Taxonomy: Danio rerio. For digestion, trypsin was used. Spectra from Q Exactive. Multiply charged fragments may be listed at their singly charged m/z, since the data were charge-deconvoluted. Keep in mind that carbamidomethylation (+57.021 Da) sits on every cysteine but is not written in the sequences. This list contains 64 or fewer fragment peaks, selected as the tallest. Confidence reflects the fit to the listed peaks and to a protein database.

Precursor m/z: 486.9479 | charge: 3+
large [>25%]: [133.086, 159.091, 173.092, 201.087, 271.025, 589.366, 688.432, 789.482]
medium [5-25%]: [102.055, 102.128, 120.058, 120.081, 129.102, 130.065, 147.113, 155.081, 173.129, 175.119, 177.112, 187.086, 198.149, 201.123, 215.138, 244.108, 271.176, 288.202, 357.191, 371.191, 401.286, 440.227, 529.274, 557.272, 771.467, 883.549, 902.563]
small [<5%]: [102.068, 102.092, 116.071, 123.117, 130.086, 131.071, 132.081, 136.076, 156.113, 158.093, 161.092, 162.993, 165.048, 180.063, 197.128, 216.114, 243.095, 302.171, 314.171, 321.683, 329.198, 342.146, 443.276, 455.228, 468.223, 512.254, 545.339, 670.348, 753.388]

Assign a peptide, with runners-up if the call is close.
AELGWITVTSILR, very strong

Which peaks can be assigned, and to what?
102.06 imm. E, 158.09 y1-NH3, 159.09 imm. W, 173.09 a2, 173.13 internal TV-CO, 175.12 y1, 197.13 internal IT-H2O, 201.09 b2, 201.12 internal TV, 215.14 internal IT, 216.11 internal GW-CO, 244.11 internal GW, 271.18 y2-NH3, 288.20 y2, 302.17 internal TVT, 314.17 b3, 357.19 internal LGW, 371.19 b4, 401.29 y3, 443.28 y8-NH3(2+), 529.27 a5, 557.27 b5, 589.37 y5, 688.43 y6, 753.39 b7-H2O, 771.47 y7-H2O, 789.48 y7, 902.56 y8

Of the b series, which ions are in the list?
b2, b3, b4 and b5.

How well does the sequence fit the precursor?
The theoretical m/z is 486.9487, which gives an error of -1.6 ppm.